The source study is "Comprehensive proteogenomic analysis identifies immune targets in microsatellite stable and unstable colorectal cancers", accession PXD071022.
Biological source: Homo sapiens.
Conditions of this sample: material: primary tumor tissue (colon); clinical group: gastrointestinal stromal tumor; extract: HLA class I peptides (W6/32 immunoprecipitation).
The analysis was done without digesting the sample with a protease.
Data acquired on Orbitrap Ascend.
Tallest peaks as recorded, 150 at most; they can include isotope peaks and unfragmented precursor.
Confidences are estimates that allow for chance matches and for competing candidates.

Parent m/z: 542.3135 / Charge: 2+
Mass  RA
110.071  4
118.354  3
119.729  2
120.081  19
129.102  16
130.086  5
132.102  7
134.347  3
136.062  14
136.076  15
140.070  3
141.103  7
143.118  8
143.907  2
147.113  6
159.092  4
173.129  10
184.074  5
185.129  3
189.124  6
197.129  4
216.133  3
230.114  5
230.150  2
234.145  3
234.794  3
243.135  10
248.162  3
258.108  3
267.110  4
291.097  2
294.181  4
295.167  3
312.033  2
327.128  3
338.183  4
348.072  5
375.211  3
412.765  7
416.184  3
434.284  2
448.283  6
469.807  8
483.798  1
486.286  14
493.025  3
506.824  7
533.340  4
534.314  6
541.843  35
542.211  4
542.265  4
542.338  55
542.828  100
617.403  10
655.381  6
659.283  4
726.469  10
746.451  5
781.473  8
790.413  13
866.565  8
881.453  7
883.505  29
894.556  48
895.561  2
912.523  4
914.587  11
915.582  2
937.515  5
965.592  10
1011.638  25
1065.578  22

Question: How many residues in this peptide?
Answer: 9 residues long.

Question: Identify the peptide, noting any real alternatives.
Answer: SIHEPLLFK, 0.99

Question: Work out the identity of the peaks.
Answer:
m/z 147.113: y1
m/z 294.181: y2
m/z 617.403: y5
m/z 746.451: y6
m/z 883.505: y7
m/z 338.183: b3
m/z 937.515: b8
m/z 129.102: y1-H2O
m/z 130.086: y1-NH3
m/z 173.129: a2
m/z 110.071: imm H
m/z 120.081: imm F

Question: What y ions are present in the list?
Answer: y1, y2, y5, y6 and y7.

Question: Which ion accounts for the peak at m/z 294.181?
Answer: The ion y2 gives the peak at m/z 294.181; it corresponds to the last 2 residues (FK), charge 1+.

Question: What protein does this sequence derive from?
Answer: Leucine-rich repeat-containing protein 4B (LRRC4B, Q9NT99), residues 693 to 701.

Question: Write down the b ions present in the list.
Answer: b3 and b8.